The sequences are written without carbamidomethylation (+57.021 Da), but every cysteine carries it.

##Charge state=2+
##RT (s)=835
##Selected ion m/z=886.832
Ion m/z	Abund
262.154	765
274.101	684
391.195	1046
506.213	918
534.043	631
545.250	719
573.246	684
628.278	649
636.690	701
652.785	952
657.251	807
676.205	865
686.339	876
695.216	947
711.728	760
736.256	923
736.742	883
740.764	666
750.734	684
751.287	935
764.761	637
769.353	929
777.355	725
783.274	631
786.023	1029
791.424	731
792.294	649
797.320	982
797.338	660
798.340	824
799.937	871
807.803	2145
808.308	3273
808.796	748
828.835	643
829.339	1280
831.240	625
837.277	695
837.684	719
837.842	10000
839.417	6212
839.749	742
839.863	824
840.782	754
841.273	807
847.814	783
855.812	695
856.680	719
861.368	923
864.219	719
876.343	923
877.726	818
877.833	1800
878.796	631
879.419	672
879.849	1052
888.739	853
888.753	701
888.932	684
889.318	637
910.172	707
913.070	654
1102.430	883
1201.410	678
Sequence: TGDADLSHTS(ph)SDDESR
Chance of being right: 0.40
Next best: TGDADLSHT(ph)SSDDESR (prob. 0.25); TGDADLSHTSS(ph)DDESR (prob. 0.25)
Same sequence; the site is what is uncertain.
Fragment ions (top candidate): 262.154 [y2 +SR], 391.195 [y3 +E], 506.213 [y4 +D], 657.251 [y11(2+)], 807.803 [y14(2+) +DAD], 274.101 [b3 +TGD], 573.246 [b6 +ADL], 797.338 [b8 +SH], 1102.430 [y10-H3PO4], 545.250 [a6], 837.842 [precursor-H3PO4(2+)], 877.833 [precursor-H2O(2+)], 808.308 [y14(2+) 13C]

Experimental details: Material from Homo sapiens was analysed. The peptides result from digestion with trypsin. Spectrometer: autoflex.